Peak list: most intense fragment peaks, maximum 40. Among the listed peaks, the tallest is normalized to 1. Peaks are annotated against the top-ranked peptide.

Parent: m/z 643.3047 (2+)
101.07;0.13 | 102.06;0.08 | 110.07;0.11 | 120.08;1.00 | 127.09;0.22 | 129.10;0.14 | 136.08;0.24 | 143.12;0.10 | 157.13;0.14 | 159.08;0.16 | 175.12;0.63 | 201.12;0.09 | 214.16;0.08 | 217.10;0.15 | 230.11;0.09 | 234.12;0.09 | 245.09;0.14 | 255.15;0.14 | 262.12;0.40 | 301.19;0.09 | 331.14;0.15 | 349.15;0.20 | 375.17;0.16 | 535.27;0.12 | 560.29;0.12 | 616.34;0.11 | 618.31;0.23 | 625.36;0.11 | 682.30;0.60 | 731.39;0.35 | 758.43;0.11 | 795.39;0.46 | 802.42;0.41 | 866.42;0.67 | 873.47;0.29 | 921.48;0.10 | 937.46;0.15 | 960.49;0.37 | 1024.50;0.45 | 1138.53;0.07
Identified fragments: 175.12 y_1, 535.27 y_4, 682.30 y_5, 795.39 y_6, 866.42 y_7, 937.46 y_8, 1024.50 y_9, 1138.53 y_10, 262.12 b_2, 349.15 b_3, 618.31 y_5-CH4SO, 731.39 y_6-CH4SO, 802.42 y_7-CH4SO, 873.47 y_8-CH4SO, 960.49 y_9-CH4SO, 245.09 b_2-NH3, 331.14 b_3-H2O, 234.12 a_2, 159.08 internal SA, 201.12 internal SL, 230.11 internal SAA, 120.08 imm F
Proposed peptide: FNSAAIM[+15.9949]SLC[+57.0215]R (confident)
Calculated monoisotopic mass: 1284.5955 Da | Bonds covered: 8 of 10 | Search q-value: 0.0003 | Source protein: Transcriptional regulator FleQ (fleQ, G3XCV0) | Taxon: Pseudomonas aeruginosa | Neutral mass: 1284.595 Da | Stretches of unproven order: S8-C10

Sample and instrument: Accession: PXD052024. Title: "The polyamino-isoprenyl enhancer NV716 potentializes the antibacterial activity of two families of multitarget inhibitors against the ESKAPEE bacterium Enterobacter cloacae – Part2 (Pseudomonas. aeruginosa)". The sample derives from Pseudomonas aeruginosa BWHPSA046. Sample details: strain: PAO1; material: total cell lysate; extract: streptavidin enrichment of desthiobiotin-clicked proteins. The enzyme used for digestion was trypsin. The instrument was Q Exactive Plus. Fragments with a clear isotope pattern were recalculated as singly charged ions.